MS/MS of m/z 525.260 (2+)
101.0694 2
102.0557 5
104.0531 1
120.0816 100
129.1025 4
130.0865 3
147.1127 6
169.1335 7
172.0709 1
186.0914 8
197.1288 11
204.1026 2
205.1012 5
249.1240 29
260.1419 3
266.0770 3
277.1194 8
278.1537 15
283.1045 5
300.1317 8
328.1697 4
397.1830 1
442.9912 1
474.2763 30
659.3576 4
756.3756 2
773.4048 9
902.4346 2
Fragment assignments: imm. E at 102.0557 | imm. M at 104.0531 | imm. F at 120.0816 | y1-H2O at 129.1025 | y1-NH3 at 130.0865 | y1 at 147.1127 | PV-CO internal at 169.1335 | NG internal at 172.0709 | PV internal at 197.1288 | a2 at 249.1240 | y2-H2O at 260.1419 | b2 at 277.1194 | y2 at 278.1537 | NGQ internal at 300.1317 | PVM internal at 328.1697 | NGQP internal at 397.1830 | y4 at 474.2763 | y6 at 659.3576 | y7-NH3 at 756.3756 | y7 at 773.4048 | y8 at 902.4346
Top hit: FENGQPVMK
Conf.: very strong
Modified residues: none
Calculated mass: 1048.5012 Da
Matched intensity: 90%
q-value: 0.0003
Neutral mass: 1048.505 Da
Order taken from the database: G4-Q5, P6-V7

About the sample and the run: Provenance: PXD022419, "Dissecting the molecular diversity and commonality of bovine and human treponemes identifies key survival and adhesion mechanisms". Recorded for this sample: material: cell pellet. Digestion: trypsin. Data were collected on Q Exactive.